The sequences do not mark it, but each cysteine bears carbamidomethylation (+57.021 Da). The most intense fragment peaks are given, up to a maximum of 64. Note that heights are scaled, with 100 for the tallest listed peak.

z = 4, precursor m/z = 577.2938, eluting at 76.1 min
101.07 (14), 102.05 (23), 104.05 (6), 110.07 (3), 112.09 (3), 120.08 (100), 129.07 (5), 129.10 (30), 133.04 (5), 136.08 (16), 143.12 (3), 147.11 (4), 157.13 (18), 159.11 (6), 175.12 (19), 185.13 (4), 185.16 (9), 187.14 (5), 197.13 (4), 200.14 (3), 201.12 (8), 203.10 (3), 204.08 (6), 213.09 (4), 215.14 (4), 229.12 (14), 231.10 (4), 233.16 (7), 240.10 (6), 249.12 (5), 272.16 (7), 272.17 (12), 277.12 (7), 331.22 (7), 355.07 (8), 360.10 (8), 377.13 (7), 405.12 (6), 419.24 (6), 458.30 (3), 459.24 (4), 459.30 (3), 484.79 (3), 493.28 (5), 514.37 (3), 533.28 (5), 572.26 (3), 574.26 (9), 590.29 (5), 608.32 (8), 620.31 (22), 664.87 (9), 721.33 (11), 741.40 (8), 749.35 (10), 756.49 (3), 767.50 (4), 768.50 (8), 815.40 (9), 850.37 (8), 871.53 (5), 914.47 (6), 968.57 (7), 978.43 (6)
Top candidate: CAKVDFEQLTENLGQLERR, firm, 99%
PTMs: only the fixed ones | Elemental formula: C97H160N30O33S | Share of listed intensity explained: 42% | Bond coverage: 9 of 18 | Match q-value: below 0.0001 | Protein: FH1/FH2 domain-containing protein 1 (FHOD1, Q9Y613) | Location: 887-905 | Neutral mass: 2305.146 Da | Stretches of unproven order: C1-V4, T10-E11, N12-E17
Peak annotations: 120.08 is imm. F, 102.05 is imm. E, 175.12 is y1+, 101.07 is imm. Q, 721.33 is b6+, 664.87 is y11++, 574.26 is b5+, 608.32 is y10++, 741.40 is y6-NH3+, 850.37 is b7+, 331.22 is y2+, 204.08 is a2+, 978.43 is b8+, 133.04 is a1+, 493.28 is y8++, 459.24 is b4+, 112.09 is imm. R-NH3
Probable second peptide in the scan: SVPDEIILLR, charge 2, m/z 577.84; its peaks: 514.37 is y4+, 756.49 is y6+, 871.53 is y7+, 968.57 is y8+

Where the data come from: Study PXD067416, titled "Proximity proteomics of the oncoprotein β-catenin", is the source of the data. The sample was taken from Homo sapiens. Sample conditions: strain: HEK293T; material: cells, streptavidin pull-down of biotinylated proteins; treatment: biotin; dose: 500 µM biotin; time: 3 h biotin labelling; medium: DMEM with 10% fetal bovine serum. The peptides result from digestion with trypsin. Data were collected with HCD fragmentation on LTQ Orbitrap Velos.